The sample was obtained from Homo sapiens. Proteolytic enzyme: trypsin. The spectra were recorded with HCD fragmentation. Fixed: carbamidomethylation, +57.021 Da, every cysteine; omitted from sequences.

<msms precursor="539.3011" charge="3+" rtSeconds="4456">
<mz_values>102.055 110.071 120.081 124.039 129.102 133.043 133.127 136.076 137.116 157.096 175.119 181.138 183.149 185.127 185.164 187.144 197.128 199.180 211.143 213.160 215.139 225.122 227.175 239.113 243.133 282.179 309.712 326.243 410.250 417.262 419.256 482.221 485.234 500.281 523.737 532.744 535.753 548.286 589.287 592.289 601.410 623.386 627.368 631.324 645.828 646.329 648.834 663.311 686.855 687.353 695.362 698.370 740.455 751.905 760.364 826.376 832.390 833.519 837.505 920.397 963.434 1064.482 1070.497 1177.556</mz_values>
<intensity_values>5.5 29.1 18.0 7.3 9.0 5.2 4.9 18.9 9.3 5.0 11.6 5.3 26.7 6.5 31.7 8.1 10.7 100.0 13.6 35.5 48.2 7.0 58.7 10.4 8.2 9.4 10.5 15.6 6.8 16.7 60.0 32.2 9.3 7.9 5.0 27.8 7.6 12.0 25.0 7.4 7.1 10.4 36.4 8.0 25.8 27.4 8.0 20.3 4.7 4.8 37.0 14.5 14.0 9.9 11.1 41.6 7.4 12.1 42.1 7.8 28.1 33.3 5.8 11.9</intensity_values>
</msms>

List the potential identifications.
1. LLVLLTHYDMIER (0.99)

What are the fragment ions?
immonium E 102.06
immonium H 110.07
immonium Y 136.08
y1+ 175.12
int. LV-CO 185.16
int. LT-CO 187.14
int. LT-H2O 197.13
a2+ 199.18
int. LV 213.16
int. LT 215.14
int. IE-H2O 225.12
b2+ 227.18
int. TH 239.11
int. IE 243.13
b3+ 326.24
y7++ 482.22
y8-H2O++ 523.74
y8++ 532.74
y4+ 548.29
y9++ 589.29
y10++ 645.83
y10++ isotope 646.33
y5+ 663.31
y11-NH3++ 686.86
y11-NH3++ isotope 687.35
y11++ 695.36
y12++ 751.91
y6+ 826.38
y7+ 963.43
y8+ 1064.48
y9+ 1177.56

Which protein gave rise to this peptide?
Flap endonuclease GEN homolog 1 (GEN1, Q17RS7), residues 375 to 387.